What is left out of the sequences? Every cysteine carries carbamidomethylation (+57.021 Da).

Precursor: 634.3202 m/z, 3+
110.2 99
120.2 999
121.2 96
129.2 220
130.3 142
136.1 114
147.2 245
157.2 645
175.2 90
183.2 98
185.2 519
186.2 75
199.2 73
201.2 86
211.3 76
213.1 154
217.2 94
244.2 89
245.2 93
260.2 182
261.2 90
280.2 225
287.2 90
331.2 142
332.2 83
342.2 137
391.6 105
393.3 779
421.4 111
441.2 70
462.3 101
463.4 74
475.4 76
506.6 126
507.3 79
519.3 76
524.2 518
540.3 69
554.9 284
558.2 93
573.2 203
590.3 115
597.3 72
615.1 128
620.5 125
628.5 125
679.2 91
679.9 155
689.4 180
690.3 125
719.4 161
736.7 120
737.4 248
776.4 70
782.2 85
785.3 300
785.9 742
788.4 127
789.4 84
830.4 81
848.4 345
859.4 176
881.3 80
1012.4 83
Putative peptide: ALFPDETDSHVVQMALK
Probability correct: 99%
Modified residues: none
Molecular formula: C84H133N21O27S
Theoretical neutral mass: 1899.9400 Da
Precursor mass error: -0.7 ppm
Explained intensity: 45%
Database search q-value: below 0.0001
From protein: Uncharacterized protein (SPN3US_0231, G5DEX4)
Position in protein: 33-49
Residues the ladder does not order: A1-L2, T7-D8, S9-H10
Peak identities:
147.2  y1
260.2  y2
331.2  y3
462.3  y4
590.3  y5
689.4  y6
788.4  y7
1012.4  y9
507.3  y9^2
615.1  y11^2
679.2  y12^2
736.7  y13^2
785.3  y14^2
524.2  y14^3
185.2  b2
776.4  y14-H2O^2
157.2  a2
573.2  y15^3 or y5-NH3
628.5  parent-H2O^3
110.2  H immonium
120.2  F immonium
789.4  y7 M+1

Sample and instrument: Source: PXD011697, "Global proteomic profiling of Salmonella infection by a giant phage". Species: Salmonella phage SPN3US. Conditions of this sample: material: cells; medium: M9CA medium with glucose. Enzyme: trypsin. These spectra were measured on Orbitrap Fusion Lumos. The fragment scans are low resolution (about ±0.5 m/z).